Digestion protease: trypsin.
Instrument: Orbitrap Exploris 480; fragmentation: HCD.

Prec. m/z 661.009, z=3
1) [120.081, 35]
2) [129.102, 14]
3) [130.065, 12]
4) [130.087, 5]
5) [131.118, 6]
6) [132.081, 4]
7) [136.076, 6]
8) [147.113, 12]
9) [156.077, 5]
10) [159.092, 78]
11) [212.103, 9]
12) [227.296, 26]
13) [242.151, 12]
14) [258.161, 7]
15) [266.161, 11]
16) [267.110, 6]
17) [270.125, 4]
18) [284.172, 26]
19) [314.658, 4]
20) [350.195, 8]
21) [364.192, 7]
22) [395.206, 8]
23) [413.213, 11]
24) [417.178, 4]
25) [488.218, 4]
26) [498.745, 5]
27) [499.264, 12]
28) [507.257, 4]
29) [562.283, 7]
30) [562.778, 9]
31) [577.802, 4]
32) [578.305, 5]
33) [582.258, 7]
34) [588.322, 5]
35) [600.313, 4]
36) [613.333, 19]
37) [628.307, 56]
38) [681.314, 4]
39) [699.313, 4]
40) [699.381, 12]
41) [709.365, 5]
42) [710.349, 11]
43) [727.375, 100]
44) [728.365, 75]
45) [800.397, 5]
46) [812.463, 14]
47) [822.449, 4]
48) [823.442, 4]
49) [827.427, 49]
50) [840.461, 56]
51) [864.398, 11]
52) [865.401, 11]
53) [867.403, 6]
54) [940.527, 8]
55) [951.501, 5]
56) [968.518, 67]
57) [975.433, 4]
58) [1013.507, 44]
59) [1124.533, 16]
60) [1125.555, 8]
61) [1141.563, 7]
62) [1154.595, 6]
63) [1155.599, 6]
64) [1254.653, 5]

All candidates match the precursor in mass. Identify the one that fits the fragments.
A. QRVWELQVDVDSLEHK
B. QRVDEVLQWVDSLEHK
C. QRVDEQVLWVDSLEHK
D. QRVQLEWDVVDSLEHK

B, sequence QRVDEVLQWVDSLEHK.

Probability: 0.99
Peak labels: {"129.102": "y1-H2O", "130.087": "y1-NH3", "147.113": "y1", "159.092": "immonium W", "242.151": "int(LQ)", "266.161": "y2-H2O", "267.110": "int(EH)", "284.172": "y2", "314.658": "b5(2+)", "364.192": "b6(2+)", "395.206": "y3-H2O", "413.213": "y3", "488.218": "int(WVDS)", "498.745": "y8-NH3(2+)", "499.264": "b4", "507.257": "y8(2+)", "562.283": "y9-H2O(2+)", "562.778": "y9-NH3(2+)", "577.802": "b9(2+)", "578.305": "b9(2+) isotope", "600.313": "a5", "613.333": "y5", "628.307": "b5", "699.381": "a6", "709.365": "b6-H2O", "710.349": "b6-NH3", "727.375": "b6", "728.365": "y6", "812.463": "a7", "822.449": "b7-H2O", "823.442": "b7-NH3", "827.427": "y7", "840.461": "b7", "940.527": "a8", "951.501": "b8-NH3", "968.518": "b8", "1013.507": "y8", "1124.533": "y9-NH3", "1141.563": "y9", "1154.595": "b9", "1155.599": "b9 isotope", "1254.653": "y10"}